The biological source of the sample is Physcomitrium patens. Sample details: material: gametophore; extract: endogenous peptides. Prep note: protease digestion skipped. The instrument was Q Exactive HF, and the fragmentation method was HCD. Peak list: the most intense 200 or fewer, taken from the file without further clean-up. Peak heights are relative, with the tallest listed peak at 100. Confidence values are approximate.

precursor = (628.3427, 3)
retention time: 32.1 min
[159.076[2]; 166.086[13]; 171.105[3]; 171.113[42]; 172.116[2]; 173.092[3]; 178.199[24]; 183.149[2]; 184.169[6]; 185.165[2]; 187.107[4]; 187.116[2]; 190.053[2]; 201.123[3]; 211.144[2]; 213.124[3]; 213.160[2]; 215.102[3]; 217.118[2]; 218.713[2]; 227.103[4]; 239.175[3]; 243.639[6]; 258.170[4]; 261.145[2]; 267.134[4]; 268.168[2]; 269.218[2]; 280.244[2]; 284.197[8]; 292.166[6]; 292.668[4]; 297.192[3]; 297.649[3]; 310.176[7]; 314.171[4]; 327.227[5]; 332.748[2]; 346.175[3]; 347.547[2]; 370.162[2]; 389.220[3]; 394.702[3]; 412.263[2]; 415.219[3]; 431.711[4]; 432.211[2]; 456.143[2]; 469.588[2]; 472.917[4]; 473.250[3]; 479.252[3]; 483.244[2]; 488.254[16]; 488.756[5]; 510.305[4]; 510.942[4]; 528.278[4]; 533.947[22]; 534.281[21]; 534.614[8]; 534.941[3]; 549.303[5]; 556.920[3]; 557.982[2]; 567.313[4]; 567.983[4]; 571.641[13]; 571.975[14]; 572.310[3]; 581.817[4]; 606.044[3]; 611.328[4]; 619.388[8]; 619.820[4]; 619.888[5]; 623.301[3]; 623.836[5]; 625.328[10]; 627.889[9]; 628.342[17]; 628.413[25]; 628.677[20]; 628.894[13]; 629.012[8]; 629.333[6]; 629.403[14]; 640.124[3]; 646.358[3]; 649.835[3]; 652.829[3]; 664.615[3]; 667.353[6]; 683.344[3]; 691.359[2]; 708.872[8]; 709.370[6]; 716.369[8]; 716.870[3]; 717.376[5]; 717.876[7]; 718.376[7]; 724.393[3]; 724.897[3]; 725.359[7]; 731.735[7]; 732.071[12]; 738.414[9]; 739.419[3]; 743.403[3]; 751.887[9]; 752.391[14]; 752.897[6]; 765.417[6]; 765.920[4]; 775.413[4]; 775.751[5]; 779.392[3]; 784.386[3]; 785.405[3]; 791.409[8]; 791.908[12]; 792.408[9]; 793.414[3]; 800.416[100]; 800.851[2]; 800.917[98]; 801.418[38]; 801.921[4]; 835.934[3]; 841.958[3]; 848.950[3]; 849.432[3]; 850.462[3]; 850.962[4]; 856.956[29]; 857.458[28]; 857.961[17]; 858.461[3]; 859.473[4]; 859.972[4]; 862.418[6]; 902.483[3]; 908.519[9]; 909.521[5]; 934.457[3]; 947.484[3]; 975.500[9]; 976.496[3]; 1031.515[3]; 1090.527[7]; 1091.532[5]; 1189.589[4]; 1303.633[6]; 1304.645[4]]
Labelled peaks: 166.086 y1 +F; 267.134 y2 +T; 725.359 y6; 862.418 y7 +H; 431.711 y7^2+; 975.500 y8 +L; 488.254 y8^2+; 1090.527 y9 +D; 1189.589 y10 +V; 1303.633 y11 +N; 716.369 y12^2+ +K; 751.887 y13^2+ +A; 800.416 y14^2+ +P; 533.947 y14^3+; 856.956 y15^2+ +L; 571.641 y15^3+; 171.113 b2 +AV; 284.197 b3 +L; 908.519 b9; 859.473 b16^2+; 479.252 y8-H2O^2+; 791.409 y14-H2O^2+; 791.908 y14-NH3^2+; 850.462 b16-H2O^2+; 628.342 precursor^3+; 183.149 LP-CO internal; 185.165 VL-CO internal; 187.107 VD-CO internal; 211.144 LP internal; 213.160 VL internal; 215.102 VD internal; 297.192 PAK internal; 510.305 PAKNV internal; 625.328 PAKNVD internal; 172.116 b2 isotope; 432.211 y7^2+ isotope; 488.756 y8^2+ isotope; 534.281 y14^3+ isotope; 534.614 y14^3+ 2nd isotope; 571.975 y15^3+ isotope; 572.310 y15^3+ 2nd isotope; 628.677 precursor^3+ isotope; 629.012 precursor^3+ 2nd isotope; 716.870 y12^2+ isotope; 717.376 y12^2+ 2nd isotope; 717.876 y12^2+ 3rd isotope; 752.391 y13^2+ isotope; 752.897 y13^2+ 2nd isotope; 792.408 y14-NH3^2+ isotope; 800.917 y14^2+ isotope; 801.418 y14^2+ 2nd isotope; 801.921 y14^2+ 3rd isotope; 850.962 b16-H2O^2+ isotope; 857.458 y15^2+ isotope; 857.961 y15^2+ 2nd isotope; 858.461 y15^2+ 3rd isotope; 859.972 b16^2+ isotope; 909.521 b9 isotope; 976.496 y8 isotope; 1091.532 y9 isotope; 1304.645 y11 isotope
Possible sequences:
1. AVLPAKNVDLHRSQSTF	99%
Modifications: none
Matched intensity: 64%
Bond coverage: 12 of 16